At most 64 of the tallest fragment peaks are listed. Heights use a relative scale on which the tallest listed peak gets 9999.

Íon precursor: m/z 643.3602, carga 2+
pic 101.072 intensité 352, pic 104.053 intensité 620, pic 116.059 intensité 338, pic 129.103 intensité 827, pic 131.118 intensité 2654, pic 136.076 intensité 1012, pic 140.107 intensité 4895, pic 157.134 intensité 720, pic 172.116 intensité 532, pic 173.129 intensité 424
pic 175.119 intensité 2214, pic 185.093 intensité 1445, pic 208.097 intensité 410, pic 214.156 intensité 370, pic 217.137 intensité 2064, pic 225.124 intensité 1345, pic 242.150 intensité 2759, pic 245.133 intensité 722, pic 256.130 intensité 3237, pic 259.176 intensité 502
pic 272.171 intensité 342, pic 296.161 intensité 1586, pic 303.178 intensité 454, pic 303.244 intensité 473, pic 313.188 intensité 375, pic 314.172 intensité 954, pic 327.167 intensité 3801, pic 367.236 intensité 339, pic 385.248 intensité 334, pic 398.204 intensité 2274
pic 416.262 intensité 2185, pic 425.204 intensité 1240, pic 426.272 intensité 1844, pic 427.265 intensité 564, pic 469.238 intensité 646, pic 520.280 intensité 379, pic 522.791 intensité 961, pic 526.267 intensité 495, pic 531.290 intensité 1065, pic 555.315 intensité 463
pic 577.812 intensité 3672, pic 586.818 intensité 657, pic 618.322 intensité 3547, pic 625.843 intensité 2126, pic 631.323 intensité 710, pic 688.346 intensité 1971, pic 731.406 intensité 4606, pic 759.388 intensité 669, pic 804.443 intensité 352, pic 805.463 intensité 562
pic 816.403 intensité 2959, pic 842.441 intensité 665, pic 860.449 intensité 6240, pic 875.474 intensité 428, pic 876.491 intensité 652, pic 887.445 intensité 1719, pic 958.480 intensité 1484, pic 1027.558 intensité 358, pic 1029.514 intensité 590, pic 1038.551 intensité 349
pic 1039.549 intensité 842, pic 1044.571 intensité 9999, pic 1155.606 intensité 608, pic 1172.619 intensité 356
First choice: IQK(prop)ELSDLQR (prob. 0.90)
Elemental formula: C55H96N16O19; Monoisotopic mass: 1284.7038 Da; Precursor error: +1.6 ppm; Explained intensity: 50%; Protein: Ubiquitin-conjugating enzyme E2 D1 (UBE2D1, P51668); Location: 6-15; Observed mass: 1284.706 Da
Fragment annotation: y1 175.119 | y2 303.178 | y3 416.262 | y4 531.290 | y5 618.322 | y6 731.406 | y7 860.449 | y8 1044.571 | y8^2+ 522.791 | y9 1172.619 | y9^2+ 586.818 | b2 242.150 | b3 426.272 | b4 555.315 | y7-H2O 842.441 | y9-NH3 1155.606 | y9-H2O^2+ 577.812 | b2-NH3 225.124 | a2 214.156 | K(prop)E-H2O internal 296.161 | QK(prop) internal 313.188 | K(prop)E internal 314.172 | Imm-Q 101.072

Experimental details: This sample is of Homo sapiens origin. Conditions of this sample: strain: U2OS; material: cells (histone gel bands from total extract). Cleaved with trypsin. Spectra from Q Exactive HF, fragmentation method HCD.